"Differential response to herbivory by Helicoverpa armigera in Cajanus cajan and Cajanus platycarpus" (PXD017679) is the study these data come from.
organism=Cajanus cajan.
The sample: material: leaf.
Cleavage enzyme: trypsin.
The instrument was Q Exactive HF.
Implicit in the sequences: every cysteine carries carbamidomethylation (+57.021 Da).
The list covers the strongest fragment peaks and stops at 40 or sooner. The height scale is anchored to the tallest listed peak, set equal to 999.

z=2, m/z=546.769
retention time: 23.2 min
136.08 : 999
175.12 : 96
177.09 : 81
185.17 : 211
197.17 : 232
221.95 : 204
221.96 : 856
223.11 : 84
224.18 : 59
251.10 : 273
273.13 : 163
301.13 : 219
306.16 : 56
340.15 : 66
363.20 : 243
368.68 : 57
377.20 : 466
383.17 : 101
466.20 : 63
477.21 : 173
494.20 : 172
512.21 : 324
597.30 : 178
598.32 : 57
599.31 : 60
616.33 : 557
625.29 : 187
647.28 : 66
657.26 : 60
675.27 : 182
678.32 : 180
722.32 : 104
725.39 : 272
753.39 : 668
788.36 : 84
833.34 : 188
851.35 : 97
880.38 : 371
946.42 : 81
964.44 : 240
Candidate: KLESSAHYSA 99%
Bond coverage: 6 of 9 | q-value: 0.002 | Order not shown by the fragments: S4-A6, S9-A10
Ions assigned: y2 +SA = 177.09; y3 +Y = 340.15; y4 +H = 477.21; y7 +SSA = 722.32; y8 +E = 851.35; y9 +L = 964.44; b6 = 616.33; b7 +H = 753.39; b7 2+ = 377.20; y8-H2O = 833.34; y9-H2O = 946.42; b2-H2O = 224.18; b6-H2O = 598.32; b6-NH3 = 599.31; b7-NH3 2+ = 368.68; a7 = 725.39; int(YS-CO) = 223.11; int(YS) = 251.10; int(HY-CO) = 273.13; int(HY) = 301.13; int(SSAH) = 383.17; imm. Y = 136.08